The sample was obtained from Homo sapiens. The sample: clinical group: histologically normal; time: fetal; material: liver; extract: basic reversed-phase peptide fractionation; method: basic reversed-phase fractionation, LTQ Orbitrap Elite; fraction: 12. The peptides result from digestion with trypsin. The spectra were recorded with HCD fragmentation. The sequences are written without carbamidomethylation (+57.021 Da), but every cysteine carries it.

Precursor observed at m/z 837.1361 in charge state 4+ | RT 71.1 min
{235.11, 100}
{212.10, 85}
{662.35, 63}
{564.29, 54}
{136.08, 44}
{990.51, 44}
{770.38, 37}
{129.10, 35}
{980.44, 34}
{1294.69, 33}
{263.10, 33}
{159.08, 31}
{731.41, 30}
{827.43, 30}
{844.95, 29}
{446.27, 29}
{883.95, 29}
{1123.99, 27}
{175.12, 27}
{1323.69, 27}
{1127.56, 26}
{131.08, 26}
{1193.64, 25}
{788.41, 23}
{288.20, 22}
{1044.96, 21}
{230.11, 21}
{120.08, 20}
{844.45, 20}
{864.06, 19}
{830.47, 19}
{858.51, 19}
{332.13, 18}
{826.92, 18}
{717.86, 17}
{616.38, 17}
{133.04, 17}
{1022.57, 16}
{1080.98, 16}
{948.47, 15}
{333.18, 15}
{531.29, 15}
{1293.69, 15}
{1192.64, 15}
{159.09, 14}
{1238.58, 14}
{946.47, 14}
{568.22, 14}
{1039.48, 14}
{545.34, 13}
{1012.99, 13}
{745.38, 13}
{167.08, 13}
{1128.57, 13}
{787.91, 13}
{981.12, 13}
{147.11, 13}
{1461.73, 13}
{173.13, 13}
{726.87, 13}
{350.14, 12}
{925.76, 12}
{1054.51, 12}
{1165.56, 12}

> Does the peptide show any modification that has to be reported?
Yes, namely oxidation on M11.

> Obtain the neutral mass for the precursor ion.
Subtract 1.00728 from the m/z and multiply the result by 4: 3344.515 Da.

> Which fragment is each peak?
175.12: y1 +R
288.20: y2 +I
531.29: y4 +NE
731.41: y6 +SL
830.47: y7 +V
990.51: y8 +C
1127.56: y9 +H
564.29: y9++
1323.69: y11 +PV
662.35: y11++
726.87: y12++ +E
770.38: y13++ +S
826.92: y14++ +L
883.95: y15++ +N
948.47: y16++ +E
1012.99: y17++ +E
925.76: y22+++
1039.48: y25+++ +LNN
159.08: b2 +AS
230.11: b3 +A
717.86: y12-H2O++
212.10: b3-H2O
131.08: a2
133.04: imm C(cam)
159.09: imm W

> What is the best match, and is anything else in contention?
- ASALNNWCEKM[+15.9949]EENLSEPVHCVSLNEIR, very strong, 99%

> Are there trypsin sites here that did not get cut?
1: after K10.

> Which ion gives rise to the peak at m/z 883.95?
m/z 883.95 is identified as y15++, representing the last 15 residues (NLSEPVHCVSLNEIR), charge 2+.

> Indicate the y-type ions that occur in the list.
y1, y2, y4, y6, y7, y8, y9, y11, y12, y13, y14, y15, y16, y17, y22 and y25.